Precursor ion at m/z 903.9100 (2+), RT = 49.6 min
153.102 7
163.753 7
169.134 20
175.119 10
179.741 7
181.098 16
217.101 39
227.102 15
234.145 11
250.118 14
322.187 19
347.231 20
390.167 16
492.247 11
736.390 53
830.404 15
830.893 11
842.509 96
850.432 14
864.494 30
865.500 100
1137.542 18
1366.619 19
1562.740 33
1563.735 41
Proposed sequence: M(+15.99)PPVDNSAENPEYLSK
Match confidence: secure
Formula: C77H119N19O29S
Precursor mass error: -4.8 ppm
Explained intensity: 48%
Bonds covered: 8 of 15
Residues the ladder does not order: P3-V4, D5-N6, S7-E9, P11-Y13, S15-K16
Peak assignments: b2-CH4SO 181.10, a2 217.10, y2 234.15, y3 347.23, int PEY 390.17, b5-CH4SO 492.25, y6 736.39, y15^2 830.40, y7 850.43, y10 1137.54, y12 1366.62, y14 1562.74, y14 iso1 1563.74

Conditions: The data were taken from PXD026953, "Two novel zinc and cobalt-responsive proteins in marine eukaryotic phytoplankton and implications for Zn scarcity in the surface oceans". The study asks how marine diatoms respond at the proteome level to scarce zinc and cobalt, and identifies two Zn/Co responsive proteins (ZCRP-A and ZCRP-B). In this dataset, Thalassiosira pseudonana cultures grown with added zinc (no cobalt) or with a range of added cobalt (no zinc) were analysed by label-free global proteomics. Proteins were proteolysed with trypsin. The experiment used Q Exactive as its mass spectrometer.